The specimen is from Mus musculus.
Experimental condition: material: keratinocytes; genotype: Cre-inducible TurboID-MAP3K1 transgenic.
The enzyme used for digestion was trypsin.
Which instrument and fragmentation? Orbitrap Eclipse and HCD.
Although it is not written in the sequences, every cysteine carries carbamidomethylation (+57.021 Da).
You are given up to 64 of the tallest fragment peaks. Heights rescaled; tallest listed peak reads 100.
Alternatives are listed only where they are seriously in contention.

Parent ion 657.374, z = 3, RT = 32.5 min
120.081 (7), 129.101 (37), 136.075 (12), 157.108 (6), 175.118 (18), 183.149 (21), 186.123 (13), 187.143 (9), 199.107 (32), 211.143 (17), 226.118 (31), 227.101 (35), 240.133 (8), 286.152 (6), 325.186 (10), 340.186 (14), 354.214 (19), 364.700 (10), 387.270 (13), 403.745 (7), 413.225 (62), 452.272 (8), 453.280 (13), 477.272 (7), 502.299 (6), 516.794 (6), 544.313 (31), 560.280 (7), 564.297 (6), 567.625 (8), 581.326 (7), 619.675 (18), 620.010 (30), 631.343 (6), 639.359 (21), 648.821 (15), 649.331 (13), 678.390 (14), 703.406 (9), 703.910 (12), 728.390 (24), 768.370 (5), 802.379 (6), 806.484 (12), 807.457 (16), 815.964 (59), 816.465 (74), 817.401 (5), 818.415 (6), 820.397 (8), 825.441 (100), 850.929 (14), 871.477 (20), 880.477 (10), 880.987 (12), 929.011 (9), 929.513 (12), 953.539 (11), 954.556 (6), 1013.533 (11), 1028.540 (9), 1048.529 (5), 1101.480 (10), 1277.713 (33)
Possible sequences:
  LPEPQKPQVKPPEDIVR (confidence 0.99)
Modified residues: none; Formula: C89H148N24O26; Share of listed intensity explained: 76%; Backbone bonds with an ion: 12 of 16; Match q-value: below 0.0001; Protein's organism: Mus musculus
Ion assignments:
175.118	y1 +R
387.270	y3 +IV
502.299	y4 +D
631.343	y5 +E
728.390	y6 +P
364.700	y6++
825.441	y7 +P
413.225	y7++
953.539	y8 +K
477.272	y8++
1277.713	y11 +PQV
639.359	y11++
703.406	y12++ +K
815.964	y14++ +PQ
544.313	y14+++
880.477	y15++ +E
929.011	y16++ +P
619.675	y16+++
211.143	b2 +LP
340.186	b3 +E
157.108	y1-H2O
807.457	y14-NH3++
871.477	y15-H2O++
183.149	a2
199.107	PE-CO internal
226.118	PQ internal
227.101	PE internal
325.186	PQV internal
354.214	PQK internal
453.280	KPQV internal
678.390	PQKPQV internal
620.010	y16+++ iso1
703.910	y12++ iso1
816.465	y14++ iso1
880.987	y15++ iso1
929.513	y16++ iso1